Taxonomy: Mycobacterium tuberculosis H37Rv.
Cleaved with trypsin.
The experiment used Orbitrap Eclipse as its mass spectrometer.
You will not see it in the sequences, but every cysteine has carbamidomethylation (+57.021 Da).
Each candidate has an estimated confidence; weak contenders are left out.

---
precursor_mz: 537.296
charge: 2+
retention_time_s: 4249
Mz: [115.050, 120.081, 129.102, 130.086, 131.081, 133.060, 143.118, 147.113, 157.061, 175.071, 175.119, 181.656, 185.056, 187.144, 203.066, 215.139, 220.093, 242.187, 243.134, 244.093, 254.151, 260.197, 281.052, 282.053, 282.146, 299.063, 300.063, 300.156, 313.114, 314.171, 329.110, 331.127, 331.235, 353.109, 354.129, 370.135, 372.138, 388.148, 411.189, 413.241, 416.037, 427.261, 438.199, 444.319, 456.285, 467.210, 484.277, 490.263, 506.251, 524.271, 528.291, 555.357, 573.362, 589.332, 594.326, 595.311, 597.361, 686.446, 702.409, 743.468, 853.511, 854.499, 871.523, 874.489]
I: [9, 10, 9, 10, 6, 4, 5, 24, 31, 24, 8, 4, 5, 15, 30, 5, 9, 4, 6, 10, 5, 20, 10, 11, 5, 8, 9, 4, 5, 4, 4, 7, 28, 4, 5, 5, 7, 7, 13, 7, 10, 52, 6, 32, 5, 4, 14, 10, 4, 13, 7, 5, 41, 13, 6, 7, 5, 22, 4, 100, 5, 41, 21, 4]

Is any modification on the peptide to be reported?
No modifications to list.

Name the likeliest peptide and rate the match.
  SDQGLELALK (confidence 99%)

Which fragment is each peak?
ion	m/z
y1 +K	147.113
y2 +L	260.197
y3 +A	331.235
y4 +L	444.319
y5 +E	573.362
y6 +L	686.446
y7 +G	743.468
y8 +Q	871.523
b2 +SD	203.066
b3 +Q	331.127
b4 +G	388.148
y1-H2O	129.102
y1-NH3	130.086
y2-H2O	242.187
y8-H2O	853.511
y8-NH3	854.499
y8-H2O^2+	427.261
b2-H2O	185.056
b3-H2O	313.114
b4-H2O	370.135
a2	175.071
p-H2O^2+	528.291
internal LE-CO	215.139
internal LE	243.134
internal DQ	244.093
internal GLE-H2O	282.146
internal GLE	300.156
internal ELA	314.171
internal GLEL	413.241

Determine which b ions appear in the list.
b2, b3 and b4.